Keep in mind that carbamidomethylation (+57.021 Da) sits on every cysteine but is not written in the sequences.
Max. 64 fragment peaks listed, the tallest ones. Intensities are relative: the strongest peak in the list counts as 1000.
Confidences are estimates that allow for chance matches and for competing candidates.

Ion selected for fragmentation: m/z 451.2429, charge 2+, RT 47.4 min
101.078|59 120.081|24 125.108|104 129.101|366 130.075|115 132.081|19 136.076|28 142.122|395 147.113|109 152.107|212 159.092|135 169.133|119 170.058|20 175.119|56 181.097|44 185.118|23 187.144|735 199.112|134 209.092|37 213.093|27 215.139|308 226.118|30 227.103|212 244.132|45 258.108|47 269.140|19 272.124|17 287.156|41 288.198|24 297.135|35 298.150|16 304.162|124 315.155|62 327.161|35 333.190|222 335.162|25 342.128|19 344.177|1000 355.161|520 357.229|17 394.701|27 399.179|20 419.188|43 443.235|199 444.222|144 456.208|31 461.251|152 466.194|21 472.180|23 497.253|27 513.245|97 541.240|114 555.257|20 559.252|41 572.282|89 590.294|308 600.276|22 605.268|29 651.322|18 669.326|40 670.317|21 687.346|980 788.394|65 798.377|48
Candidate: LTPEQWK - 0.99
Monoisotopic mass: 900.4705 Da
Share of listed intensity explained: 69%
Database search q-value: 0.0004
Termini: one end was not made by the enzyme
Order not fixed by the main ion series: none
Annotation: 344.177 [y5²⁺]; 687.346 [y5]; 187.144 [a2]; 355.161 [PEQ internal]; 129.101 [y1-H2O]; 590.294 [y4]; 215.139 [b2]; 333.190 [y2]; 227.103 [PE internal]; 461.251 [y3]; 444.222 [y3-NH3]; 159.092 [imm W]; 541.240 [PEQW internal]; 147.113 [y1]; 572.282 [y4-H2O]; 788.394 [y6]; 258.108 [EQ internal]; 209.092 [PE-H2O internal]; 456.208 [TPEQ internal]; 394.701 [y6²⁺]; 670.317 [y5-NH3]

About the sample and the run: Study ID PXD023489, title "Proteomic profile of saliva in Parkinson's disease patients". Sample from Homo sapiens. Experimental condition: material: saliva. Protease used: trypsin. Instrument used: Q Exactive.